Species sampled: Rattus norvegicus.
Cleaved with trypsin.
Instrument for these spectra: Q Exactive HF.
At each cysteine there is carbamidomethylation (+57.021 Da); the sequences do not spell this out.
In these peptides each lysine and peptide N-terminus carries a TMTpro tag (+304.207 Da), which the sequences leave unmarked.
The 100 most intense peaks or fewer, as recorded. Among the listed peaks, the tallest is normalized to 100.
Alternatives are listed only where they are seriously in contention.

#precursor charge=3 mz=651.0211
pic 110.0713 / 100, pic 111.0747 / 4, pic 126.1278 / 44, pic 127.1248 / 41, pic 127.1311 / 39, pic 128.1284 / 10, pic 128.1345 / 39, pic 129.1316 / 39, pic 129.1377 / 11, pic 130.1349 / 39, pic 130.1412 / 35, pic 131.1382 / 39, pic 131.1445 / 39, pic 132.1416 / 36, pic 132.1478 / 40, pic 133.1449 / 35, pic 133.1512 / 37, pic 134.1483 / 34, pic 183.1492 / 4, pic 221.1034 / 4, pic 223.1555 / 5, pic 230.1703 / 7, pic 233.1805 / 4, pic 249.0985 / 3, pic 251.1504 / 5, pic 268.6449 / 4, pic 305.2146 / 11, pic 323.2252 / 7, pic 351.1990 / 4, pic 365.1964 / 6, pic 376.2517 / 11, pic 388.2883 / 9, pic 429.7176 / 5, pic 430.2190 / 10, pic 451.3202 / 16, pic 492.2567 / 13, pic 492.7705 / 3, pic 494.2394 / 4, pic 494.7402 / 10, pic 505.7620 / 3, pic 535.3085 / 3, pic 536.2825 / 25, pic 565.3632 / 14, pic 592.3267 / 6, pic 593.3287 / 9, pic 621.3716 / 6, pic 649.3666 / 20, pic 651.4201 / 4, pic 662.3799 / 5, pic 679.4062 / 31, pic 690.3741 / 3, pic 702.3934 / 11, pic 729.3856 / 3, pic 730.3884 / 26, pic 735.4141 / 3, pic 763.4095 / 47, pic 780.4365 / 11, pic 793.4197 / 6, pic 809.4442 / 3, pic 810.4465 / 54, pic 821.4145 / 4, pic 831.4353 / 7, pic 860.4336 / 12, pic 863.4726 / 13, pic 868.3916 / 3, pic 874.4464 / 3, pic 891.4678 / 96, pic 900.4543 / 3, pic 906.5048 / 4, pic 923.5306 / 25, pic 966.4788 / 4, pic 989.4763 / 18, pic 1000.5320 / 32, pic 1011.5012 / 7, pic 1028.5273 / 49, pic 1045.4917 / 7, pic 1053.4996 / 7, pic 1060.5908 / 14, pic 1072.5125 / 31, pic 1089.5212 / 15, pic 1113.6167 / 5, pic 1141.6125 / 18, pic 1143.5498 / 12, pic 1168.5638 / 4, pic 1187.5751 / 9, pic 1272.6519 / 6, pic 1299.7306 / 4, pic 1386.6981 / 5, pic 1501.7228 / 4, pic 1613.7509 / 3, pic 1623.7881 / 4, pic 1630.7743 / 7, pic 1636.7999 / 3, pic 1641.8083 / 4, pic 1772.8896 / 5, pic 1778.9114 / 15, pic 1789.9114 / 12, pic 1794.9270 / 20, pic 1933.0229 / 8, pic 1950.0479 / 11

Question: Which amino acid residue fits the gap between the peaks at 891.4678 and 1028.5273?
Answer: Between the peaks lies a gap of 137.0595, matching histidine (H), for which the residue mass is 137.0589.

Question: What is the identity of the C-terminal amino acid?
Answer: Lysine (K)

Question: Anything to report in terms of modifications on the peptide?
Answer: No.

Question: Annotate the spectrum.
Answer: y1 +K (451.3202), y2 +N (565.3632), y3 +N (679.4062), y4 +M (810.4465), y5 +L (923.5306), y6 +H (1060.5908), b1 +A (376.2517), b2 +C (536.2825), b3 +I (649.3666), b4 +N (763.4095), b5 +Q (891.4678), b6 +H (1028.5273), b7 +L (1141.6125), b8 +M (1272.6519), b9 +N (1386.6981), y3-NH3 (662.3799), y4-NH3 (793.4197), y5-NH3 (906.5048), b5-NH3 (874.4464), b6-NH3 (1011.5012), b6-H2O^2 (505.7620), a3 (621.3716), a4 (735.4141), a5 (863.4726), a6 (1000.5320), a7 (1113.6167), internal HL-CO (223.1555), internal HL (251.1504), H immonium (110.0713), whole tag (305.2146), reporter ion (126.1278), reporter ion (127.1248), reporter ion (127.1311), reporter ion (128.1284), reporter ion (128.1345), reporter ion (129.1316), reporter ion (129.1377), reporter ion (130.1349), reporter ion (130.1412), reporter ion (131.1382), reporter ion (131.1445), reporter ion (132.1416), reporter ion (132.1478), reporter ion (133.1449), reporter ion (133.1512), reporter ion (134.1483), H immonium iso1 (111.0747)

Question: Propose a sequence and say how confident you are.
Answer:
  ACINQHLMNNK (confident, 99%)

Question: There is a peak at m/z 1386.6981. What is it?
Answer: The signal at m/z 1386.6981 is annotated b9: the first 9 residues (ACINQHLMN), charge 1+.

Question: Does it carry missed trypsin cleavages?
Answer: Missed sites: 0.